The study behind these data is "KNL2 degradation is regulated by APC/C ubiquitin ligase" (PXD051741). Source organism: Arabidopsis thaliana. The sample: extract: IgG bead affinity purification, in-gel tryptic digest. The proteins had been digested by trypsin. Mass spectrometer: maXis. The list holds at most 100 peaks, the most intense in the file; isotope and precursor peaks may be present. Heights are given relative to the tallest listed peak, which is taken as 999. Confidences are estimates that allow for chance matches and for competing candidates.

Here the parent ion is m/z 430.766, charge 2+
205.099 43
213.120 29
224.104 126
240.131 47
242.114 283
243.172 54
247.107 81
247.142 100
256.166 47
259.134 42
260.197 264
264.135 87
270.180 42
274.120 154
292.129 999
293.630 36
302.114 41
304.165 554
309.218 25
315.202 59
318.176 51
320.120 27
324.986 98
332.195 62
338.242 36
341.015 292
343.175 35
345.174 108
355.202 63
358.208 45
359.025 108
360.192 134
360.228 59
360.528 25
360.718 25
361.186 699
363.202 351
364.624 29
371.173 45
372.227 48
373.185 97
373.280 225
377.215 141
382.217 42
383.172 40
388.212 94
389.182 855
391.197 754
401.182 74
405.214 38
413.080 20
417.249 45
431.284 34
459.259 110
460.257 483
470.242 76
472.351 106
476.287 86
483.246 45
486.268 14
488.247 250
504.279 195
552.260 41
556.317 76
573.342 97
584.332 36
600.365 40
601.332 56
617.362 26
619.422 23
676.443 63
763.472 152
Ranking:
1. PSGFVLLK (very strong)
Mods: none
Formula: C42H69N9O10
Calculated monoisotopic mass: 859.5167 Da
Bond coverage: 6 of 7
Precursor neutral mass: 859.517 Da
Specificity: one end was not made by the enzyme
Residues whose order the peaks leave open: L7-K8
Peak assignments: 224.104 is b3-18, 242.114 is b3, 243.172 is y2-17, 260.197 is y2, 274.120 is int. SGF-18, 292.129 is int. SGF, 304.165 is int. GFV, 360.228 is int. FVL, 361.186 is a4, 371.173 is b4-18, 373.280 is y3, 389.182 is b4, 391.197 is int. SGFV, 417.249 is int. GFVL, 460.257 is a5, 470.242 is b5-18, 472.351 is y4, 488.247 is b5, 573.342 is a6, 601.332 is b6, 619.422 is y5, 676.443 is y6, 763.472 is y7